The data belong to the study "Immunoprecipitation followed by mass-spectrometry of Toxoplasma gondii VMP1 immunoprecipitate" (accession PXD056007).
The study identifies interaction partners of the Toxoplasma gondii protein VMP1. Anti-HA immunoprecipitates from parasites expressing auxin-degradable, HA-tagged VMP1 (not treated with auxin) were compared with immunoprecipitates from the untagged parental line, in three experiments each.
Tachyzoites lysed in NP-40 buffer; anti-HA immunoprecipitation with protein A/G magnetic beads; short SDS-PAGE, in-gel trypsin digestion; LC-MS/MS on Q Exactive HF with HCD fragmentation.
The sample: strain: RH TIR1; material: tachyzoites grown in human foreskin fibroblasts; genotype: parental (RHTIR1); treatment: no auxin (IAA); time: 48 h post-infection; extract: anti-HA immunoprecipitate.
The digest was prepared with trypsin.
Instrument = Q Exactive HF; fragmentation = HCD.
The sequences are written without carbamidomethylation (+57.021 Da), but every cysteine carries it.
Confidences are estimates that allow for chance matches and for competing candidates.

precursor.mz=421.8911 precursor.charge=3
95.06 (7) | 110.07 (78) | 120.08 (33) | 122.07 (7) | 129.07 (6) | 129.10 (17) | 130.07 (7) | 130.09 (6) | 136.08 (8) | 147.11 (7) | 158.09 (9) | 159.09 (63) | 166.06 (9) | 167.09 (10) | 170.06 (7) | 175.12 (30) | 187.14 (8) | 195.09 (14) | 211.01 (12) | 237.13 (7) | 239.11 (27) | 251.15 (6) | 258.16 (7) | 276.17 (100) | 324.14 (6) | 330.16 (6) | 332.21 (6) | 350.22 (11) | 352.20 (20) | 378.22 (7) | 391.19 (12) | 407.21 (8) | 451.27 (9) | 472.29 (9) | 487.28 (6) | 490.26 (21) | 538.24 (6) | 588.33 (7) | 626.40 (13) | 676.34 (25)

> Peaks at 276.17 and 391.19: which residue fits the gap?
Gap: 115.02 | Match: aspartate (D) | Residue mass: 115.03

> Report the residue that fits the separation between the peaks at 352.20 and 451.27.
Gap: 99.07 | Match: valine (V) | Residue mass: 99.07

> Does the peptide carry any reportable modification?
No, there is none to report.

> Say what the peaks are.
immonium H = 110.07 | y1-NH3 = 158.09 | immonium W = 159.09 | y1 = 175.12 | internal-VH = 237.13 | b2 = 239.11 | internal-HL = 251.15 | y2-H2O = 258.16 | y2 = 276.17 | internal-HW = 324.14 | y5-NH3^2+ = 330.16 | internal-HLV = 350.22 | b3 = 352.20 | y3 = 391.19 | y6^2+ = 407.21 | b4 = 451.27 | internal-HLVH = 487.28 | y4 = 490.26 | internal-HWVD = 538.24 | b5 = 588.33 | y5 = 676.34

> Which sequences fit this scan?
THLVHWVDTR
Match confidence: high

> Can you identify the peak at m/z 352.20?
m/z 352.20: b3, the first 3 residues (THL), charge 1+.

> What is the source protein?
protein disulfide-isomerase (BN1205_064730, B9PM19), residues 184 to 193.

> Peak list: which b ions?
b2, b3, b4 and b5.